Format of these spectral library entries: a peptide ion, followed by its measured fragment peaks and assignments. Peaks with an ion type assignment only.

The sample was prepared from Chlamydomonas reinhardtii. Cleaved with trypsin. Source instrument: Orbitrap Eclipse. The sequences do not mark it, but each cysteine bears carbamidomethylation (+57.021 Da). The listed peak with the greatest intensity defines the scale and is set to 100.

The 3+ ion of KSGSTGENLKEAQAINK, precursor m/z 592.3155
261.156 32 y2
445.276 10 y4
566.288 8 b11(2+)
586.312 22 parent-H2O(3+)
586.641 84 parent-NH3(3+)
644.373 16 y6
647.299 9 b7
657.855 11 y12(2+)
761.341 11 b8
773.415 32 y7
780.405 36 y15(2+)
814.917 11 b16(2+)
815.412 23 y16-NH3(2+)
823.921 100 y16(2+)
857.401 8 b9-NH3
874.427 20 b9
901.510 13 y8
Conf.: 99%

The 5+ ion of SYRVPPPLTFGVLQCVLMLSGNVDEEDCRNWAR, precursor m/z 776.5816
245.131 12 internal-LM
350.692 36 b6(2+)
399.219 35 b7(2+)
455.761 16 b8(2+)
506.285 23 b9(2+)
608.330 34 b11(2+)
657.864 23 b12(2+)
675.777 15 y10(2+)
714.406 11 b13(2+)
778.433 11 b14(2+)
782.334 12 y12(2+)
810.844 57 y13(2+)
854.360 100 y14(2+)
858.452 20 b15(2+)
907.984 15 b16(2+)
910.512 14 b8
910.902 77 y15(2+)
964.525 28 b17(2+)
976.422 44 y16(2+)
976.924 70 y16(2+) iso1
1011.561 10 b9
1032.965 41 y17(2+)
1162.516 15 y19(2+)
Conf.: 99%